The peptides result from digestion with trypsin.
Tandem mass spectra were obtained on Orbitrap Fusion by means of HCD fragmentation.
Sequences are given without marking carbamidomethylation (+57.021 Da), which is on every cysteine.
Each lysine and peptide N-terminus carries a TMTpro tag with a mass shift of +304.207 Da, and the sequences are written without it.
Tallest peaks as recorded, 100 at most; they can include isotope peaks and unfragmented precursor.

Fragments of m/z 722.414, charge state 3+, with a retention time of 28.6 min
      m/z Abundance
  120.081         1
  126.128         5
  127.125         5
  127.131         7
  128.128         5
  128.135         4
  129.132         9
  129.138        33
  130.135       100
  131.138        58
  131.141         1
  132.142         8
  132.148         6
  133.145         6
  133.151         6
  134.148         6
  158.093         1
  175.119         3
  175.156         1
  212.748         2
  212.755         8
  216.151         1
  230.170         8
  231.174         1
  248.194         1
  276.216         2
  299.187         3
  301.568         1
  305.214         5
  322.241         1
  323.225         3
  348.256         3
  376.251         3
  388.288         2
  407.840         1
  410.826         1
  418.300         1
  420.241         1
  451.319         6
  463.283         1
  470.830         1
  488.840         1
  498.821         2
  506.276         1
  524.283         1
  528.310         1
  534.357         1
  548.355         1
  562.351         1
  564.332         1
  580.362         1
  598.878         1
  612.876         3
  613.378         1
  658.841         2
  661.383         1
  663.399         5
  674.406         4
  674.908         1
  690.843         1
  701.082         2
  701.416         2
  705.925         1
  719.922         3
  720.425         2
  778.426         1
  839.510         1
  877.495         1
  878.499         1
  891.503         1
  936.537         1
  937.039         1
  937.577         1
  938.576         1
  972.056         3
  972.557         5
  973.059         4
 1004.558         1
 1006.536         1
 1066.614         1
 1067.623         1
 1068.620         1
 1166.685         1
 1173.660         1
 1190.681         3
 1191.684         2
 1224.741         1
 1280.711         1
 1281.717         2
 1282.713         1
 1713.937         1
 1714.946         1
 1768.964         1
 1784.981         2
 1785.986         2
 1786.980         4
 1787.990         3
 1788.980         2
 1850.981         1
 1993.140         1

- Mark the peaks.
  126.128  reporter
127.125  reporter
127.131  reporter
128.128  reporter
128.135  reporter
129.132  reporter
129.138  reporter
130.135  reporter
131.138  reporter
131.141  reporter
132.142  reporter
132.148  reporter
133.145  reporter
133.151  reporter
134.148  reporter
305.214  tag ion
348.256  a1
376.251  b1
451.319  y1
463.283  b2
498.821  b4++
548.355  b5++
562.351  y2-H2O
564.332  b3
580.362  y2
612.876  b6++
613.378  b6++ 13C
663.399  y3-CH4SO
701.082  precursor-CH4SO+++
701.416  precursor-CH4SO+++ 13C
719.922  b8++
720.425  b8++ 13C
778.426  y4-CH4SO
877.495  y5-CH4SO
878.499  y5-CH4SO 13C
1006.536  y6-CH4SO
1224.741  b6

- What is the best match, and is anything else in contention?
  1. ASTKVEVDM(+15.99)EK: 99%

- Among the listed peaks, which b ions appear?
  b1, b2, b3, b4, b5, b6 and b8.

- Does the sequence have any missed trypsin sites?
  1 missed, following K4.

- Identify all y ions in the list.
  y1 and y2.

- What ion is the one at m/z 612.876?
  m/z 612.876 is assigned as b6++, that is, the first 6 residues (ASTKVE), charge 2+.